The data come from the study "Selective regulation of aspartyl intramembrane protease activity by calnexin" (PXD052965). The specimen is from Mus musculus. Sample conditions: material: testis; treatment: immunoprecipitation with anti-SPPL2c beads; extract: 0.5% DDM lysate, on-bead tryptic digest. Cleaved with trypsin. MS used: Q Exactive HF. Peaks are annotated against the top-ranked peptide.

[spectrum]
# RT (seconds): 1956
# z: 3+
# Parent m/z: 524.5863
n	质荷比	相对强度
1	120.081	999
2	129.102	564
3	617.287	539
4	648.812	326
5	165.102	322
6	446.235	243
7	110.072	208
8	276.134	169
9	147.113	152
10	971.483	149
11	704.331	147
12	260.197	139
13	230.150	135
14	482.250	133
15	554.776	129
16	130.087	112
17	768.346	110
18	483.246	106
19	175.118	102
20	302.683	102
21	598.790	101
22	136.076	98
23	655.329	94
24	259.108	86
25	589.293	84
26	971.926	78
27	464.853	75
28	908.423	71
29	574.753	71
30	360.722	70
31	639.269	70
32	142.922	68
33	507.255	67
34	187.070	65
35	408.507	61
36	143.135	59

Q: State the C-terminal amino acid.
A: Lysine, K.

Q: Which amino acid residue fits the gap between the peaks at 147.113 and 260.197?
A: Gap: 113.084 | Match: leucine or isoleucine (L/I) | Residue mass: 113.084

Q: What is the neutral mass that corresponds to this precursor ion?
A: Subtract 1.00728 from the m/z and multiply the result by 3: 1570.737 Da.

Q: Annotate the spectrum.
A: 147.113: y1 | 260.197: y2 | 971.483: y8 | 554.776: y9^2 | 648.812: y11^2 | 276.134: b2 | 129.102: y1-H2O | 130.087: y1-NH3 | 589.293: y10-H2O^2 | 259.108: b2-NH3 | 110.072: immonium H | 120.081: immonium F

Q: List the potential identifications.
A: FQTSHSTQHEELK
ID confidence: near certain
Next best: none

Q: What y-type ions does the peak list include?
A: y1, y2, y8, y9 and y11.